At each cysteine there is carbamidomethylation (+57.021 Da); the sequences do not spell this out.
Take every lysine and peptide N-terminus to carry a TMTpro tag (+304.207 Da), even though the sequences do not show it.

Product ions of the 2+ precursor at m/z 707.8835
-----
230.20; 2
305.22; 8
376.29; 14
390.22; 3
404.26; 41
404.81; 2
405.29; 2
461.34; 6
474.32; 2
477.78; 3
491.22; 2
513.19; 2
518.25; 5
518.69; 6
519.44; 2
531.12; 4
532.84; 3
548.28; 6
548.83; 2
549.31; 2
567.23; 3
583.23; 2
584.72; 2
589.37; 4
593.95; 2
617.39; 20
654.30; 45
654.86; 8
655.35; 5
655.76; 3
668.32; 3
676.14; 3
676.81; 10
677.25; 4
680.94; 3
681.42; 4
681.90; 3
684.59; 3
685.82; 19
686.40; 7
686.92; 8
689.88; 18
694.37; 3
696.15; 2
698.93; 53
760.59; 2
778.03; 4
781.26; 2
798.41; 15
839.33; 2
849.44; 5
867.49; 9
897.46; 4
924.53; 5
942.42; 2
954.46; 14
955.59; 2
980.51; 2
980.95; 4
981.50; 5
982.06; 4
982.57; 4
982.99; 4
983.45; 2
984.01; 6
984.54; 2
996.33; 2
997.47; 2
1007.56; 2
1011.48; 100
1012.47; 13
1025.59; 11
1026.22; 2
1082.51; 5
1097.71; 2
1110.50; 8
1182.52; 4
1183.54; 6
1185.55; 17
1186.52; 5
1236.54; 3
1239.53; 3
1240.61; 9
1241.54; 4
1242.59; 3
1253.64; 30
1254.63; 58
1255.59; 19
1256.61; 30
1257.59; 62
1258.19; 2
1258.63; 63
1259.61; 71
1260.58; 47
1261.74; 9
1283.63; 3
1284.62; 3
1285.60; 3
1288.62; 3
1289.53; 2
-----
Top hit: VGGVSYGTGTGR [0.99]
Calculated monoisotopic mass: 1413.7537 Da; Error: -0.9 ppm; Cleavages seen: 10 of 11; Taxon: Streptomyces formicae
Matched peaks: a1 (376.29), y4 (390.22), b1 (404.26), b2 (461.34), y10++ (477.78), y5 (491.22), b3 (518.25), y6 (548.28), a4 (589.37), b4 (617.39), b5-H2O (686.40), y7-NH3 (694.37), prec-H2O++ (698.93), y8 (798.41), b6-H2O (849.44), b6 (867.49), y9 (897.46), b7 (924.53), y10 (954.46), y10 isotope (955.59), b8-H2O (1007.56), y11 (1011.48), y11 isotope (1012.47), b8 (1025.59), b9 (1082.51), b10 (1183.54), b11 (1240.61), b11 isotope (1241.54)

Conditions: The biological source of the sample is Streptomyces formicae. Sample details: material: whole-cell biomass; medium: SFM agar; time: 5 days growth. Cleaved with trypsin. For these measurements the instrument was Orbitrap Eclipse and fragmentation was done by CID. Fragment m/z values are accurate only to about 0.5.